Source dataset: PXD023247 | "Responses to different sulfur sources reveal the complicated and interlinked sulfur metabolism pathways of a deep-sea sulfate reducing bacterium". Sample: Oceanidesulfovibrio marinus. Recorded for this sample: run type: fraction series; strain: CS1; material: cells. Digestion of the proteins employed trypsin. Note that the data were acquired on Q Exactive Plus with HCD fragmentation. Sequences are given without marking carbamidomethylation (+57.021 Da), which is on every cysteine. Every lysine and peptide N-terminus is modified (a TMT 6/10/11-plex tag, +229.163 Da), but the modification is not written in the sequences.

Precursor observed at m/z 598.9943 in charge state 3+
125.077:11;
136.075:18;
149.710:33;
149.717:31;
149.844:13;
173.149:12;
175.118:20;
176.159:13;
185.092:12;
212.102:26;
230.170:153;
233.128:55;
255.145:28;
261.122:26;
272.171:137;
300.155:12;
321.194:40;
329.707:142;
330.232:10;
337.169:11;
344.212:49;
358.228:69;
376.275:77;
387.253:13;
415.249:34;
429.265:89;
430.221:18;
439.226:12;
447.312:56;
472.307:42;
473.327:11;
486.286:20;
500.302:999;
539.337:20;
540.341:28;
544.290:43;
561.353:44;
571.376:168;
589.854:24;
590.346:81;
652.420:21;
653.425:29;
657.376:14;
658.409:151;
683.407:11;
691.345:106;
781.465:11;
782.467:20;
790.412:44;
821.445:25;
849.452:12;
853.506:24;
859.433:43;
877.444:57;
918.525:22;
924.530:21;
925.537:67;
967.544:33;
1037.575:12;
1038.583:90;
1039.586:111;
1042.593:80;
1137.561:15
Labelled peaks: 376.275 is y1; 447.312 is y2; 561.353 is y3; 658.409 is y4; 329.707 is y4^2; 918.525 is y6; 691.345 is b5; 790.412 is b6; 877.444 is b7; 1137.561 is b9; 321.194 is y4-17^2; 859.433 is b7-18; 849.452 is a7; 136.075 is imm(Y); 230.170 is whole tag
ID: SASTDVSPYPNAK - 99%
Mods: only the fixed ones; Precursor mass error: +2.5 ppm; Explained intensity: 26%; Cleavages seen: 7 of 12; Organism: Oceanidesulfovibrio marinus; Measured neutral mass: 1793.961 Da; Order not fixed by the main ion series: S1-D5, P8-Y9